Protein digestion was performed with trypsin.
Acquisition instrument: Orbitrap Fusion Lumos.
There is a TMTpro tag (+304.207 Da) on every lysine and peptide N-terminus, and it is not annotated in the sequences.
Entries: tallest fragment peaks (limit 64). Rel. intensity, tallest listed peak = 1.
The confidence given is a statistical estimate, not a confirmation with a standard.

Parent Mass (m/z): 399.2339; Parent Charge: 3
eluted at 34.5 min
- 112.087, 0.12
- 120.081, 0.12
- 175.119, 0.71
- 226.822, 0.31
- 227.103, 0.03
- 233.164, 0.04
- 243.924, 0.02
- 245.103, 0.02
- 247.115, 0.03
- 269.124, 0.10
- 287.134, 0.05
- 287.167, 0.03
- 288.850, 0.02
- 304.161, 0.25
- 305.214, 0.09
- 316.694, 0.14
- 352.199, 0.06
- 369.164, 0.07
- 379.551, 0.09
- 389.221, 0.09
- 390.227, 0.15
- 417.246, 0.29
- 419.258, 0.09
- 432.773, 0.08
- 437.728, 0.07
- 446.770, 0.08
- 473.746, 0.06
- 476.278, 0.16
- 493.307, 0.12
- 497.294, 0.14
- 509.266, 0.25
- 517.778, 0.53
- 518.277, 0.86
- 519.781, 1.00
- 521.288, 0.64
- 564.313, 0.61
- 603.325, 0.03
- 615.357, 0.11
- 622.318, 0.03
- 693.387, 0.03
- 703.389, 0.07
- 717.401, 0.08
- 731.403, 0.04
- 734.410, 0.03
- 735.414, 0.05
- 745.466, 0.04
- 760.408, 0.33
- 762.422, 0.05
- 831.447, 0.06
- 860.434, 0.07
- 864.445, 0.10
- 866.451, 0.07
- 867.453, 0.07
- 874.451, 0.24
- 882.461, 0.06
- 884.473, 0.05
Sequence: NGRFIER [0.99]
Elemental formula: C46[13C]7H87N15[15N]2O14 | Calculated mass: 1194.6794 Da | Precursor mass error: +0.4 ppm | Bonds covered: 6 of 6 | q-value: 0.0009 | Order not shown by the fragments: none
Assignments:
imm R-NH3	112.09
imm F	120.08
y1	175.12
y2-NH3	287.13
y2	304.16
intact tag	305.21
b3 2+	316.69
y5-NH3 2+	352.20
y6 2+	389.22
b4 2+	390.23
y3	417.25
b1	419.26
b5 2+	446.77
b2	476.28
y4	564.31
b3-NH3	615.36
y5-NH3	703.39
y6-NH3	760.41
b4-NH3	762.42